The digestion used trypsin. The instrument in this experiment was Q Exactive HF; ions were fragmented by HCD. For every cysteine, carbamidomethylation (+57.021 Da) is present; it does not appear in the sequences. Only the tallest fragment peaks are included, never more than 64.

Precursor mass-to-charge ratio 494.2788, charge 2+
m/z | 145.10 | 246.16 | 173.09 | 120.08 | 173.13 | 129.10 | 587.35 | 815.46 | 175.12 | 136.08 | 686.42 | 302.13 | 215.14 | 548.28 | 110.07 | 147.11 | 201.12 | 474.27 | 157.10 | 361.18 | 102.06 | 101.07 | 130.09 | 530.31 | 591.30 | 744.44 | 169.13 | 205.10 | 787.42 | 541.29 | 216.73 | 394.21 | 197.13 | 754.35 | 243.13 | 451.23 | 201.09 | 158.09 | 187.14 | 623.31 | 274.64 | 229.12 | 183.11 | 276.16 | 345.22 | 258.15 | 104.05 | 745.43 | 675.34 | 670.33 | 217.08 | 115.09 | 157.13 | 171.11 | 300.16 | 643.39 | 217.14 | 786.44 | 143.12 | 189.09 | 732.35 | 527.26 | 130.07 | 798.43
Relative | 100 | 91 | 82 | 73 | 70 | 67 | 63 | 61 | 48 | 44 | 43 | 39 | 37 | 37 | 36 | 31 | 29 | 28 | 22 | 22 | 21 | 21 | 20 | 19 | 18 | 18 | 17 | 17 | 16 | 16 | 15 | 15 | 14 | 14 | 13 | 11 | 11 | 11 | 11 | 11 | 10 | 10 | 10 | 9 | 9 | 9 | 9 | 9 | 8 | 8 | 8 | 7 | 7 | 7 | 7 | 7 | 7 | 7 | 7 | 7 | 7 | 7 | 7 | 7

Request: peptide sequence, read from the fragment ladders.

Precursor: m/z 494.2788; charge: 2+; neutral mass: 986.543 Da.

Starting from water plus a proton (19.018), the y series reads from the C-terminus:
y1 175.12: +156.10 = R
y2 246.16: +71.04 = A
y3 361.18: +115.02 = D
y4 474.27: +113.09 = L/I
y5 587.35: +113.08 = L/I
y6 686.42: +99.07 = V
y7 815.46: +129.04 = E
Between the last y ion and the whole peptide (MH+): 172.09 = a gap that may be A + T (this step gives no order)

b series, N-terminal residue first, counted from a proton (1.007):
b2 173.09: +172.08 = a gap that may be A + T (this step gives no order)
b3 302.13: +129.04 = E

From these steps alone: [172.08]EVLLDAR. L = Leu or Ile.

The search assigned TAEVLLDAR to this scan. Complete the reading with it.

172.08 = TA (calculated 172.085)
The whole peptide comes to 986.540 Da, against 986.543 measured.

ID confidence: 0.99
Annotation:
m/z 145.10: a2
m/z 246.16: y2
m/z 173.09: b2
m/z 587.35: y5
m/z 815.46: y7
m/z 175.12: y1
m/z 686.42: y6
m/z 302.13: b3
m/z 474.27: y4
m/z 361.18: y3
m/z 102.06: imm. E
m/z 158.09: y1-NH3
m/z 300.16: int. AEV
m/z 798.43: y7-NH3